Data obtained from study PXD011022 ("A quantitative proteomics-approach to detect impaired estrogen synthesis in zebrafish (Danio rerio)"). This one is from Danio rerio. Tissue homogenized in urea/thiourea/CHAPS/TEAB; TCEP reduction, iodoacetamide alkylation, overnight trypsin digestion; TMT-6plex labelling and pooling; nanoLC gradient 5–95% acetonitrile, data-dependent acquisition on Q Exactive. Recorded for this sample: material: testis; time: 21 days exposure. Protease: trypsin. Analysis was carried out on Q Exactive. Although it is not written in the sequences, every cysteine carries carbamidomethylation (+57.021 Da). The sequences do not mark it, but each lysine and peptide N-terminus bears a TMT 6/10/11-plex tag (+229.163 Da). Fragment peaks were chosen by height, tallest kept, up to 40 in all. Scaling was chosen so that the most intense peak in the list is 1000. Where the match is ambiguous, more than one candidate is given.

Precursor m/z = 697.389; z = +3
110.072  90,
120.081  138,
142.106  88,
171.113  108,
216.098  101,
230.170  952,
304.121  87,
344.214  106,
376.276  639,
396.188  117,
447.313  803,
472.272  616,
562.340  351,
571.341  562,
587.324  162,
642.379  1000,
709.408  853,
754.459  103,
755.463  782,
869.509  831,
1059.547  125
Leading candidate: NQVALNPTNTVFDAK - very high, 99%
PTMs: only the fixed ones; Elemental formula: C87[13C]8H154N22[15N]2O28; Monoisotopic mass: 2089.1573 Da; Intensity explained: 91%; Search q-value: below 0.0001; Organism: Danio rerio
Peak assignments:
110.072  90 = unknown,
120.081  138 = imm F,
142.106  88 = unknown,
171.113  108 = internal VA,
216.098  101 = internal TN,
230.170  952 = cleaved tag,
304.121  87 = unknown,
344.214  106 = b1,
376.276  639 = y1,
396.188  117 = unknown,
447.313  803 = y2,
472.272  616 = b2,
562.340  351 = y3,
571.341  562 = b3,
587.324  162 = unknown,
642.379  1000 = b4,
709.408  853 = y4,
754.459  103 = unknown,
755.463  782 = b5,
869.509  831 = b6,
1059.547  125 = unknown